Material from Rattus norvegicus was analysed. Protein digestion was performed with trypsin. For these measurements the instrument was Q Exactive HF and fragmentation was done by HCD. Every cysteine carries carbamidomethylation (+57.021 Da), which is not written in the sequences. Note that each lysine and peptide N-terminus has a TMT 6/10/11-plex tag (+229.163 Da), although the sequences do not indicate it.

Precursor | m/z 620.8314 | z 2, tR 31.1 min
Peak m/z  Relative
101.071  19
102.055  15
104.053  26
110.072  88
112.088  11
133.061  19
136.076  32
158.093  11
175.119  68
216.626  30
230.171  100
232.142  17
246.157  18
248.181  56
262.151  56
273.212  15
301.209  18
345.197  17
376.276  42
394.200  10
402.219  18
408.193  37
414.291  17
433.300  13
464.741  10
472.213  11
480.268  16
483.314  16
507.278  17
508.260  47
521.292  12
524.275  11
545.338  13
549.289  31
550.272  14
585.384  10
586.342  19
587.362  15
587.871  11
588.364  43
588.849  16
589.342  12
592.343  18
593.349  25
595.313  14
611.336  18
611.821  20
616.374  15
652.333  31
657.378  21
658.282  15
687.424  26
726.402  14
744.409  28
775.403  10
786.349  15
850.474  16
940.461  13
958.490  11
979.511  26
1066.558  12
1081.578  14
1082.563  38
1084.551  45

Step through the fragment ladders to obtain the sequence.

Precursor at m/z 620.8314 and 2+, hence neutral mass 1239.648 Da.

y ladder as read from the C-terminus, with water plus a proton (19.018) as the base:
y1 175.119: +156.101 = R
y2 262.151: +87.032 = S
y? 940.461: +678.310 = a gap of unknown composition
Remainder from the last y ion to MH+: 300.19 = A with the terminal +229.16

We read the b series from the N-terminus, starting from a proton (1.007):
b1 301.209: +300.202 = A with the terminal +229.16
b2 414.291: +113.082 = L/I
b3 545.338: +131.047 = M
b4 616.374: +71.036 = A
b6 850.474: +234.100 = a gap, perhaps A + Y, or F + S, or H + P
b7 979.511: +129.037 = E
b8 1066.558: +87.047 = S
Difference between MH+ less water and the last b ion: 156.09 = R

These steps get as far as ALMA[234.100 Da]ESR, leaving the gaps open. Each L may be isoleucine.

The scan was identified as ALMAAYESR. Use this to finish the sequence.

Gap 234.100 -> AY (234.100)
Its calculated mass is 1239.648 Da, and the precursor gives 1239.648.

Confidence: near certain, 99%
Peak assignments:
230.171	intact tag
175.119	y1
262.151	y2
136.076	Imm-Y
104.053	Imm-M
979.511	b7
611.821	prec-H2O²⁺
301.209	b1
414.291	b2
850.474	b6
273.212	a1
616.374	b4
102.055	Imm-E
545.338	b3
940.461	y8
1066.558	b8
158.093	y1-NH3
112.088	Imm-R-NH3